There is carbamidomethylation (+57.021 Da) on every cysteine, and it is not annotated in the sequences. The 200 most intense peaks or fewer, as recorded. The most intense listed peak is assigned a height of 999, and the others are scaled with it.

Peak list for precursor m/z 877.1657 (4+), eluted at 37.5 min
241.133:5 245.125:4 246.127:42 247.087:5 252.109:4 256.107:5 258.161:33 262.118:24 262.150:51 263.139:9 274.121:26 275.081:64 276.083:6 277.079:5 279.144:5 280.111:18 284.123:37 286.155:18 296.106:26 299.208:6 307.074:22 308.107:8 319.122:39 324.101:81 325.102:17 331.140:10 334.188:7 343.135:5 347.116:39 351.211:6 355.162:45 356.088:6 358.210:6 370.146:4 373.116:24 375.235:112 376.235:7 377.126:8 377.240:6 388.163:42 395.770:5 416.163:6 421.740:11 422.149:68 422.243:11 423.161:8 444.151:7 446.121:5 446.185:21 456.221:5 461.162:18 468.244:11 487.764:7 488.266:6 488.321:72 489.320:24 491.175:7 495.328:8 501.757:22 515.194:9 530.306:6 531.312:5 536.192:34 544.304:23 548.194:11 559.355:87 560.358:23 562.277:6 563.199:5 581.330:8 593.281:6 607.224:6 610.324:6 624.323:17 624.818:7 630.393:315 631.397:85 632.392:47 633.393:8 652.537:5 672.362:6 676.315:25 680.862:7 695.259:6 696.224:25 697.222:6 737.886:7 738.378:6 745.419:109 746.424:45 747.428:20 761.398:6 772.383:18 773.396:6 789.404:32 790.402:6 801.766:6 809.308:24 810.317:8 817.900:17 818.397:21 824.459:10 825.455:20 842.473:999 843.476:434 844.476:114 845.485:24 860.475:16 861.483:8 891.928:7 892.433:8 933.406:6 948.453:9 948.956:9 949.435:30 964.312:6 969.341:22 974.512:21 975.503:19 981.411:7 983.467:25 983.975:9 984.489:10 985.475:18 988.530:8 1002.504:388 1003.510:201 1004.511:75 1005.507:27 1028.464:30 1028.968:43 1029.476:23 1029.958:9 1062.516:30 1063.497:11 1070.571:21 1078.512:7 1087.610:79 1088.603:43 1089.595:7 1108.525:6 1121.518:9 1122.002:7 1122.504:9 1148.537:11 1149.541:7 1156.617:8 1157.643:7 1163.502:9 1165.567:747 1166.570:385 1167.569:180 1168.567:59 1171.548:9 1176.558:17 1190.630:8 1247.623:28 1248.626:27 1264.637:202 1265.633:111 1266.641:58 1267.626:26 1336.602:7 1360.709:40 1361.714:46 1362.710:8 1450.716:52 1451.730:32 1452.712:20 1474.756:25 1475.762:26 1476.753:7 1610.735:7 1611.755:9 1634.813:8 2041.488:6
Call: VAKPVHNNNICINCFNCWVYCPDAAILSR [99%]
Modified residues: only the fixed ones; Elemental formula: C152H233N45O43S4; Precursor mass error: +0.7 ppm; Explained intensity: 90%; Cleavages seen: 22 of 28; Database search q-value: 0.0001; Order not fixed by the main ion series: V1-K3, P4-V5, F15-N16, S28-R29
Peak annotations: 245.125 is y2-NH3, 246.127 is internal IC-CO, 247.087 is internal NC-CO, 252.109 is internal HN, 258.161 is internal WV-CO, 262.118 is internal FN, 262.150 is y2, 263.139 is internal VY, 274.121 is internal IC, 275.081 is internal NC, 276.083 is internal NC isotope, 280.111 is internal CF-CO, 284.123 is internal PDA, 286.155 is internal WV, 296.106 is internal YC-CO, 299.208 is b3, 308.107 is internal CF, 319.122 is internal CW-CO, 324.101 is internal YC, 325.102 is internal YC isotope, 334.188 is internal PVH, 343.135 is internal NNN, 347.116 is internal CW, 355.162 is internal PDAA, 358.210 is y3-NH3, 373.116 is internal CPD, 375.235 is y3, 376.235 is y3 isotope, 388.163 is internal NIC, 421.740 is y8++, 422.149 is internal NCF, 422.243 is y8++ isotope, 446.185 is internal CWV, 456.221 is internal NNNI, 461.162 is internal NCW, 468.244 is internal PDAAI, 487.764 is b9++, 488.266 is b9++ isotope, 488.321 is y4, 489.320 is y4 isotope, 495.328 is b5, 501.757 is y9++, 536.192 is internal NCFN, 544.304 is b10++, 548.194 is internal CINC, 559.355 is y5, 560.358 is y5 isotope, 562.277 is internal PVHNN, 581.330 is internal PDAAIL, 624.323 is b11++, 630.393 is y6, 631.397 is y6 isotope, 632.392 is b6, 633.393 is b6 isotope, 676.315 is internal PVHNNN, 680.862 is b12++, 737.886 is b13++, 745.419 is y7, 746.424 is y7 isotope, 747.428 is y7 2nd isotope, 817.900 is b14++, 818.397 is b14++ isotope, 824.459 is y8-H2O, 825.455 is y8-NH3, 842.473 is y8, 843.476 is y8 isotope, 844.476 is y8 2nd isotope, 845.485 is y8 3rd isotope, 860.475 is b8, 861.483 is b8 isotope, 948.453 is b16++, 948.956 is b16++ isotope, 974.512 is b9, 984.489 is y9-H2O, 985.475 is y9-NH3, 1002.504 is y9, 1003.510 is y9 isotope, 1004.511 is y9 2nd isotope, 1005.507 is y9 3rd isotope, 1028.464 is b17++, 1028.968 is b17++ isotope, 1029.476 is b17++ 2nd isotope, 1070.571 is b10-NH3, 1087.610 is b10, 1121.518 is b18++, 1148.537 is y10-NH3, 1149.541 is y10-NH3 isotope, 1165.567 is y10, 1166.570 is y10 isotope, 1167.569 is y10 2nd isotope, 1168.567 is y10 3rd isotope, 1247.623 is b11, 1248.626 is b11 isotope, 1264.637 is y11, 1265.633 is y11 isotope, 1266.641 is y11 2nd isotope, 1360.709 is b12, 1361.714 is b12 isotope, 1362.710 is b12 2nd isotope, 1450.716 is y12, 1451.730 is y12 isotope, 1474.756 is b13, 1475.762 is b13 isotope, 1476.753 is b13 2nd isotope, 1610.735 is y13

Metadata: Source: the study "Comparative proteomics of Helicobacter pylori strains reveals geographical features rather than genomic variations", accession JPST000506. The sample: organism: Helicobacter pylori. Proteins were proteolysed with trypsin.